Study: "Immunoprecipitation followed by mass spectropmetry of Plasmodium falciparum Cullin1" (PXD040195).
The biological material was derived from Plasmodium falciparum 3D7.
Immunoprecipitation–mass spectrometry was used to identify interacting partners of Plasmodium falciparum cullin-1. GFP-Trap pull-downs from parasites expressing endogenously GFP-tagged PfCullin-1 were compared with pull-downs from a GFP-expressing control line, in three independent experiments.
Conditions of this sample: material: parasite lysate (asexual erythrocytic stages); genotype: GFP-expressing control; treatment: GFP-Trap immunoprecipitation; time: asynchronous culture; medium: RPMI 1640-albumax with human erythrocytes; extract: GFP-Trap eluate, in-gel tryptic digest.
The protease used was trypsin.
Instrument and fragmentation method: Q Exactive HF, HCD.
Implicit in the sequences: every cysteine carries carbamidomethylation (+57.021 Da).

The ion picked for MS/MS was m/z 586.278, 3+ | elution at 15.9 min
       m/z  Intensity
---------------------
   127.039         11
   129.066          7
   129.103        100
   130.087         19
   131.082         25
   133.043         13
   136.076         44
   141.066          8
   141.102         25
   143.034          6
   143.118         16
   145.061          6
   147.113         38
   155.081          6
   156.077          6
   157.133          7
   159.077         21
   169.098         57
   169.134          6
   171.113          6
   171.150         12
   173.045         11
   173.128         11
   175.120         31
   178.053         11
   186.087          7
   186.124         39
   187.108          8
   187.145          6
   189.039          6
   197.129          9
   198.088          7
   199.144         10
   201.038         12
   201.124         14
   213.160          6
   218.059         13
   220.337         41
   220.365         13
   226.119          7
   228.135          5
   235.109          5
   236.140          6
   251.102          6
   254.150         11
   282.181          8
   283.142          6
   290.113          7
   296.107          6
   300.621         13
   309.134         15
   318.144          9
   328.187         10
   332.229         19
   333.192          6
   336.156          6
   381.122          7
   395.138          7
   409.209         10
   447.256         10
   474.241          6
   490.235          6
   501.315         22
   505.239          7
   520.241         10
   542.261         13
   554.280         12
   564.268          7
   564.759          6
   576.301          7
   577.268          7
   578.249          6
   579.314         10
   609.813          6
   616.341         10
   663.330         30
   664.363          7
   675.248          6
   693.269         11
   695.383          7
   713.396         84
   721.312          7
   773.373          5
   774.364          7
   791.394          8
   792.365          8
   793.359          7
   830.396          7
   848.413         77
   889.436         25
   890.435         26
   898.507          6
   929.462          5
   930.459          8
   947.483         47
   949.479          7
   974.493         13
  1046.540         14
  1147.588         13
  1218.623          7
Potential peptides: {"ASGCYATVVGQSEDGKK": "very strong"}
Theoretical neutral mass: 1755.8098 Da
Share of listed intensity explained: 41%
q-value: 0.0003
Taxon: Plasmodium falciparum
Precursor neutral mass: 1755.812 Da
Order not shown by the fragments: A1-S2, G3-Y5, G15-K16
Identified fragments: 129.103 [y1-H2O], 130.087 [y1-NH3], 131.082 [a2], 133.043 [immonium C(cam)], 136.076 [immonium Y], 141.066 [b2-H2O], 147.113 [y1], 159.077 [b2], 198.088 [b3-H2O], 318.144 [YAT-H2O internal], 332.229 [y3], 336.156 [YAT internal], 381.122 [GCY internal], 395.138 [CYA internal], 447.256 [y4], 474.241 [y9(2+)], 576.301 [y5], 609.813 [y12(2+)], 663.330 [y6], 693.269 [b7-H2O], 773.373 [y7-H2O], 774.364 [y7-NH3], 791.394 [y7], 830.396 [y8-H2O], 848.413 [y8], 929.462 [y9-H2O], 930.459 [y9-NH3], 947.483 [y9], 1046.540 [y10], 1147.588 [y11], 1218.623 [y12]